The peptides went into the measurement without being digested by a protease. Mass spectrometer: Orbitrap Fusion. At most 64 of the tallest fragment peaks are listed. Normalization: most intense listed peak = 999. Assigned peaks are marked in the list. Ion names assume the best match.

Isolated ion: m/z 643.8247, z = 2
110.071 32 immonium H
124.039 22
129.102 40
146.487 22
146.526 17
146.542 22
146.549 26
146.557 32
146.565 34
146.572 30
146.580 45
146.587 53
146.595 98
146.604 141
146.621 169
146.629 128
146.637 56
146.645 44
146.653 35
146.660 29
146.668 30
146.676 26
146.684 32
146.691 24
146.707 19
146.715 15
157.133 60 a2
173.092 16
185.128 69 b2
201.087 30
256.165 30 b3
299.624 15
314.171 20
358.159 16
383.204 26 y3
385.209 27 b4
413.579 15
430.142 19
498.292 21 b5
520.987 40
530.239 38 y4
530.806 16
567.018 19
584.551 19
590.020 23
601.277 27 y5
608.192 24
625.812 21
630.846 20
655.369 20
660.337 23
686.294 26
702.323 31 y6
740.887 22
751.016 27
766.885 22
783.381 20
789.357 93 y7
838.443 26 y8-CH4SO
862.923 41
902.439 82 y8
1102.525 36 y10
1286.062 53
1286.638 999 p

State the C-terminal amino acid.
That is valine (V).

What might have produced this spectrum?
1. ALAELSTAM[Oxidation]HQV (0.99)

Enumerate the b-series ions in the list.
b2, b3, b4 and b5.